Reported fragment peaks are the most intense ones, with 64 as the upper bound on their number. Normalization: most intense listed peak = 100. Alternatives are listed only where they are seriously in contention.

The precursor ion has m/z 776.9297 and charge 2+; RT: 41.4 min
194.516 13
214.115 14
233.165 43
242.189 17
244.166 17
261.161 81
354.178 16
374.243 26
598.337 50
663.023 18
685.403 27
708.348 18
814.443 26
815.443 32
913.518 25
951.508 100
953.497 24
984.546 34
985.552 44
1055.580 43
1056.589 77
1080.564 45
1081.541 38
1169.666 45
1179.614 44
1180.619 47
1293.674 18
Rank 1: LFIVEPQQPWAPK (secure, 99%)
Chemical formula: C76H113N17O18; Precursor error: -0.1 ppm; Intensity explained: 45%; Cleavages seen: 5 of 12; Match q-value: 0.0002; Order taken from the database: L1-F2, V4-E5, P6-Q8, P9-A11, P12-K13
Assignments:
m/z 233.165: a2
m/z 244.166: y2
m/z 261.161: b2
m/z 354.178: int(PQQ)
m/z 374.243: b3
m/z 598.337: y5
m/z 708.348: int(PQQPWA)
m/z 951.508: y8
m/z 1179.614: y10
m/z 1180.619: y10 M+1

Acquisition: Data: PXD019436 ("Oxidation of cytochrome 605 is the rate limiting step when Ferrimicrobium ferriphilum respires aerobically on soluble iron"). The sample comes from Ferrimicrobium acidiphilum DSM 19497. Experimental condition: strain: DSM 19497; material: cells. The proteins were cleaved with trypsin. The instrument was Orbitrap Fusion, and the fragmentation method was HCD.